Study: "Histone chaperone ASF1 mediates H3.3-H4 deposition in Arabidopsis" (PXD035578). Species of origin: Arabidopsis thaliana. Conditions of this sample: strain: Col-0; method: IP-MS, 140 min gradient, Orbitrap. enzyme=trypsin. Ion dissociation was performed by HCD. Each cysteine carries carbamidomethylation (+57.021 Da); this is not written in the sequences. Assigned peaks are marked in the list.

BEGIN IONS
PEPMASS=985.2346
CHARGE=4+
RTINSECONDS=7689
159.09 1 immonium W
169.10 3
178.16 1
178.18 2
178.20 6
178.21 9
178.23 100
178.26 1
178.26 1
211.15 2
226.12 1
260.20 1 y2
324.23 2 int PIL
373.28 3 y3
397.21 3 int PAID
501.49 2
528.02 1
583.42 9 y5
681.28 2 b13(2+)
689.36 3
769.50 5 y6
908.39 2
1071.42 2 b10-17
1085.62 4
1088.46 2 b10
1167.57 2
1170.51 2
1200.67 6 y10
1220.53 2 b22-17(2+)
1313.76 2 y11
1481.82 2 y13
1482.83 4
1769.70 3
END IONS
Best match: QDKTENDAADTGDYMIKPQSFTPAIDTSQWPILLK (highly likely, 90%)
Modified residues: none | Molecular formula: C174H269N43O59S | Calculated mass: 3936.9091 Da | Backbone bonds with an ion: 9 of 34 | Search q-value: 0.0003 | Measured neutral mass: 3936.909 Da